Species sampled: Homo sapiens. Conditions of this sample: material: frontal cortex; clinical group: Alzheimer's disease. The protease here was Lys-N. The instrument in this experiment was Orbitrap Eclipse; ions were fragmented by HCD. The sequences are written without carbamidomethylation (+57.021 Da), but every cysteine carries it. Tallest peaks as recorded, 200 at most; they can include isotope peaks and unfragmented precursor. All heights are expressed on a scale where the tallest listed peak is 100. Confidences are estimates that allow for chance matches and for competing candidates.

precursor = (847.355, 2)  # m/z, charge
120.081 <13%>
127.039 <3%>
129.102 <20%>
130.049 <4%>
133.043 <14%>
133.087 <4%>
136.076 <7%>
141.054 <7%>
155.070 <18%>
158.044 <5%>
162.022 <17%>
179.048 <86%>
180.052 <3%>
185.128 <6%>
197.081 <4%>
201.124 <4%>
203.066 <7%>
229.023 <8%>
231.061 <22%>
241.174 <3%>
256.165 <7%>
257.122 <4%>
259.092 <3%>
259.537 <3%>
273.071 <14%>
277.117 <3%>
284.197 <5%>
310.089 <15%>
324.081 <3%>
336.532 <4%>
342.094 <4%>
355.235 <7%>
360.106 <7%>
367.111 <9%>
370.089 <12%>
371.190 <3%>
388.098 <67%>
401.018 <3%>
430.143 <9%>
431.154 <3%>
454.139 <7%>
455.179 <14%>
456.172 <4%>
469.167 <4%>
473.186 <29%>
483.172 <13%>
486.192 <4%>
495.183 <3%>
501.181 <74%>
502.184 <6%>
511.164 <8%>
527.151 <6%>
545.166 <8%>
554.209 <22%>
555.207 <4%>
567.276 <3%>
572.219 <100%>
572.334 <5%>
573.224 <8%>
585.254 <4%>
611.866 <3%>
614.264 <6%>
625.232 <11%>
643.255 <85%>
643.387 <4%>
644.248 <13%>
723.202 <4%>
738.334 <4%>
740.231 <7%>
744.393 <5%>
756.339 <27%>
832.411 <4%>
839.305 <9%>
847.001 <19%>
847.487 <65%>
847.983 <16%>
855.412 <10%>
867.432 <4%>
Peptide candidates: {"[Acetyl]-DDDIAALVVDNGSGMC": "confident, 99%"}
Modifications: acetylation on the N-terminus
Monoisotopic mass: 1692.6971 Da
Share of listed intensity explained: 67%
Cleavages seen: 14 of 15
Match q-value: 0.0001
From protein: Actin, cytoplasmic 1 (ACTB, P60709)
Order not shown by the fragments: D10-N11
Matched peaks: {"572.219": "b5", "179.048": "y1", "643.255": "b6", "501.181": "b4", "388.098": "b3", "473.186": "a4", "756.339": "b7", "554.209": "b5-H2O", "231.061": "int. DD", "310.089": "y2", "273.071": "b2", "133.043": "immonium C(cam)", "483.172": "b4-H2O", "370.089": "b3-H2O", "855.412": "b8", "367.111": "y3", "839.305": "y8", "573.224": "b5 iso1", "511.164": "y5", "203.066": "int. DD-CO", "256.165": "int. IAA", "454.139": "y4", "355.235": "int. AALV", "740.231": "y7", "360.106": "a3", "502.184": "b4 iso1", "185.128": "int. IA", "158.044": "b1", "284.197": "int. ALV", "738.334": "b7-H2O", "130.049": "a1", "723.202": "y7-NH3", "371.190": "int. DIAA", "180.052": "y1 iso1"}